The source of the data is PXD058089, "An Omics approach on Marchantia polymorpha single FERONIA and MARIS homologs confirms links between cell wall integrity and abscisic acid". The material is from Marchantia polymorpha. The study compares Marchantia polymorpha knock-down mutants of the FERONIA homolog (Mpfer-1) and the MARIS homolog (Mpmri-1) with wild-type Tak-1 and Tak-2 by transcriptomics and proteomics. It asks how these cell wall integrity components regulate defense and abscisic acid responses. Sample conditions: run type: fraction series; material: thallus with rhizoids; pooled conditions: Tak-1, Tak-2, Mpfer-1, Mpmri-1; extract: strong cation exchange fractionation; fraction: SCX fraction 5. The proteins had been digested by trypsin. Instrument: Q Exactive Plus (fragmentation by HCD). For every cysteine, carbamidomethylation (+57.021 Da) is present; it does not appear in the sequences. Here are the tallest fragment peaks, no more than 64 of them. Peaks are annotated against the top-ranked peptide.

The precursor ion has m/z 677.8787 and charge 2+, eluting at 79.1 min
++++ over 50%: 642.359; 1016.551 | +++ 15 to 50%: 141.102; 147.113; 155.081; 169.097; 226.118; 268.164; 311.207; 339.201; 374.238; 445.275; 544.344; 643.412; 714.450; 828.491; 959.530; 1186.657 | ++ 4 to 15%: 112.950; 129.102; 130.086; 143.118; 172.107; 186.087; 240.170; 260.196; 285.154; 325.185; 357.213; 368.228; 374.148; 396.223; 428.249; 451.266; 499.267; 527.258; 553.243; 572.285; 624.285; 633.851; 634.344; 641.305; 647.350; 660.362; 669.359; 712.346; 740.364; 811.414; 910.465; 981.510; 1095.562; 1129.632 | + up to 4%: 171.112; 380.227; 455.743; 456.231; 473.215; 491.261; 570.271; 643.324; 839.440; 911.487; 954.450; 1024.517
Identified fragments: y1 +K = 147.113; y2 +L = 260.196; y3 +N = 374.238; y4 +A = 445.275; y5 +V = 544.344; y6 +V = 643.412; y7 +A = 714.450; y8 +N = 828.491; y9 +M = 959.530; y10 +G = 1016.551; y11 +L = 1129.632; y12 +G = 1186.657; y13 2+ +P = 642.359; b2 +AP = 169.097; b3 +G = 226.118; b4 +L = 339.201; b5 +G = 396.223; b6 +M = 527.258; b7 +N = 641.305; b8 +A = 712.346; b9 +V = 811.414; b11 +VA = 981.510; b12 +N = 1095.562; y1-H2O = 129.102; y1-NH3 = 130.086; y3-NH3 = 357.213; y4-NH3 = 428.249; y13-NH3 2+ = 633.851; b7-NH3 = 624.285; a2 = 141.102; a4 = 311.207; a5 = 368.228; a6 = 499.267; parent-NH3 2+ = 669.359; int(GL-CO) = 143.118; int(PG) = 155.081; int(GL) = 171.112; int(NA) = 186.087; int(PGL) = 268.164; int(NAV) = 285.154; int(PGLG) = 325.185; int(GMNA) = 374.148; int(PGLGMN) = 570.271
Putative IDs:
* APGLGMNAVVANLK [0.99]
Formula: C59H103N17O17S | Monoisotopic mass: 1353.7439 Da | Error: -0.7 ppm | Bond coverage: 13 of 13 | Protein: Glycine cleavage system P protein (AXG93_1062s1130, A0A176W5Y8) | Taxon: Marchantia polymorpha | Stretches of unproven order: none